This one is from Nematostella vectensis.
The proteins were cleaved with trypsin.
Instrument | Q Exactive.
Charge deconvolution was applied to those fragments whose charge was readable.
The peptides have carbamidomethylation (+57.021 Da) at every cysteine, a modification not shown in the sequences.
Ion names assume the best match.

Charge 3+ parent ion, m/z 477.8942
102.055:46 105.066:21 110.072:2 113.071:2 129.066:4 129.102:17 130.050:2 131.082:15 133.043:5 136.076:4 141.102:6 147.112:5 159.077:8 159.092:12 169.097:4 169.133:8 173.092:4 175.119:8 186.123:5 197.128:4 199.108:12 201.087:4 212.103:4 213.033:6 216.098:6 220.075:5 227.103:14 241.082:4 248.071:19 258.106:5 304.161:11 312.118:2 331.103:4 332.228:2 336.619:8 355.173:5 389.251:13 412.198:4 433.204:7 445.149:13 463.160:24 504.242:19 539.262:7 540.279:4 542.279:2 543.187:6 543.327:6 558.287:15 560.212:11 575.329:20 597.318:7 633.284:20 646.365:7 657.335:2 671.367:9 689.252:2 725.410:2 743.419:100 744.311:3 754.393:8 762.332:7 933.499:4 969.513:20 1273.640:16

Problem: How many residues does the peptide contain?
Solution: Residues: 13.

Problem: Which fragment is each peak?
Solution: 147.112 [y1], 332.228 [y3], 389.251 [y4], 575.329 [y5], 646.365 [y6], 743.419 [y7], 969.513 [y9], 542.279 [y10^2], 248.071 [b2], 463.160 [b4], 560.212 [b5], 689.252 [b6], 129.102 [y1-H2O], 331.103 [b3-H2O], 445.149 [b4-H2O], 543.187 [b5-NH3], 220.075 [a2], 141.102 [internal-PA-CO], 169.097 [internal-PA], 186.123 [internal-GK], 199.108 [internal-PE-CO], 212.103 [internal-NP], 216.098 [internal-TN], 227.103 [internal-PE], 355.173 [internal-PAW], 412.198 [internal-PAWG], 102.055 [immonium E], 133.043 [immonium C(cam)], 159.092 [immonium W]

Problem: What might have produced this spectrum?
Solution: SCTNPEPAWGGKK
ID confidence: confident